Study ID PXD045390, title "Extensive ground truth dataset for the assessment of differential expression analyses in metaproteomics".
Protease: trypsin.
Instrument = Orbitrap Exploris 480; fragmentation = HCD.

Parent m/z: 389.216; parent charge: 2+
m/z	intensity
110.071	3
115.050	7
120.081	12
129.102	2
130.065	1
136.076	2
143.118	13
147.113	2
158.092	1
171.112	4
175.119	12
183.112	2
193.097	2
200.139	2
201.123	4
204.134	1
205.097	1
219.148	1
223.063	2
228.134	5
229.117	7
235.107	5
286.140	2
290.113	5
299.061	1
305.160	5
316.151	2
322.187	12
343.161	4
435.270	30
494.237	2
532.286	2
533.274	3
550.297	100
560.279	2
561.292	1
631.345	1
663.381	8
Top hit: GGIDLFR (prob. 0.99)
Mods: none | Elemental formula: C35H56N10O10 | Share of listed intensity explained: 86% | Cleavages seen: 5 of 6 | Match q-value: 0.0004 | Measured neutral mass: 776.417 Da
Ions assigned: b2 (115.050); immonium F (120.081); int(GI-CO) (143.118); y1-NH3 (158.092); int(GI) (171.112); y1 (175.119); a3 (200.139); int(ID-CO) (201.123); b3 (228.134); int(ID) (229.117); int(GID) (286.140); y2-NH3 (305.160); y2 (322.187); b4 (343.161); y3 (435.270); y4-H2O (532.286); y4-NH3 (533.274); y4 (550.297); y5 (663.381)